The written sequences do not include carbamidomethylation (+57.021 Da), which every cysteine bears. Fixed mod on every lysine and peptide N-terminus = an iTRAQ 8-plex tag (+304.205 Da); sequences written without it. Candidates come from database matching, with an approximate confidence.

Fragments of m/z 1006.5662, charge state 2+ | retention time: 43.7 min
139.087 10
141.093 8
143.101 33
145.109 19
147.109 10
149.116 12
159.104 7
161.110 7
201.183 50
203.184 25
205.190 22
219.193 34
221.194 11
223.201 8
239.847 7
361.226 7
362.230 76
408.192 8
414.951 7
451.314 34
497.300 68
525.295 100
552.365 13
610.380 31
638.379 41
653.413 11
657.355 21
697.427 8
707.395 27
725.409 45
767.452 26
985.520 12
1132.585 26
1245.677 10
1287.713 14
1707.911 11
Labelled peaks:
362.23	b1
408.19	int PYF
451.31	y1
497.30	a2
525.30	b2
552.37	y2
610.38	a3
638.38	b3
653.41	y3
707.40	b4-H2O
725.41	b4
767.45	y4
985.52	b6
1132.59	b7
1245.68	b8
1287.71	y8
Candidates:
1. GYISPYFINTTK | confident, 99%
Modifications: only the fixed ones
Monoisotopic mass: 2011.1240 Da
Error: -3.0 ppm
Intensity explained: 63%
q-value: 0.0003
Organism: Ctenopharyngodon idella
Order not fixed by the main ion series: P5-Y6

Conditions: The digestion used trypsin. Spectrometer: Q Exactive.